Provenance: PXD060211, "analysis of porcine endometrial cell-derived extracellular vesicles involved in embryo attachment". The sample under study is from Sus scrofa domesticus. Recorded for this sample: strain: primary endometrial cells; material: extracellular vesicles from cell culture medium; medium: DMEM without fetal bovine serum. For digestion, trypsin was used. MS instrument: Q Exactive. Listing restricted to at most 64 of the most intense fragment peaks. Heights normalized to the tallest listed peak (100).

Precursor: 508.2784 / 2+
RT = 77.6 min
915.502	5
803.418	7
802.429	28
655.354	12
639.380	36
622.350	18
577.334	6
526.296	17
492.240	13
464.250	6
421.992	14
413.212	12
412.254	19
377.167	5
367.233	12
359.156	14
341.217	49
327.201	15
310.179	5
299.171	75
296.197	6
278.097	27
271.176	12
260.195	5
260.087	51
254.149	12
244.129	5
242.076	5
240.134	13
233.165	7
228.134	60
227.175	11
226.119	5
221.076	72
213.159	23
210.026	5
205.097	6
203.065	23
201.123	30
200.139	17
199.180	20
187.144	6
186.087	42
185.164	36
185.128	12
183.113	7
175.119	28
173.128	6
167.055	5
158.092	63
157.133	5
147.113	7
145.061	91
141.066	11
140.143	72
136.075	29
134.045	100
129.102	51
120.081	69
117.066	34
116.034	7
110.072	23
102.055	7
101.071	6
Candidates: {"NALLNLVGSD": "confident"}
Mods: none; Molecular formula: C43H74N12O16; Theoretical neutral mass: 1014.5346 Da; Share of listed intensity explained: 44%
Identified fragments: 116.034 is y(1)-H2O | 134.045 is y(1) | 158.092 is a(2) | 186.087 is b(2) | 203.065 is y(2)-H2O | 221.076 is y(2) | 226.119 is int VGS-H2O | 244.129 is int VGS | 260.087 is y(3)-H2O | 271.176 is a(3) | 278.097 is y(3) | 299.171 is b(3) | 327.201 is int NLV | 341.217 is int LLN | 359.156 is y(4)-H2O | 377.167 is y(4) | 412.254 is b(4) | 526.296 is b(5) | 622.350 is b(6)-NH3 | 639.380 is b(6)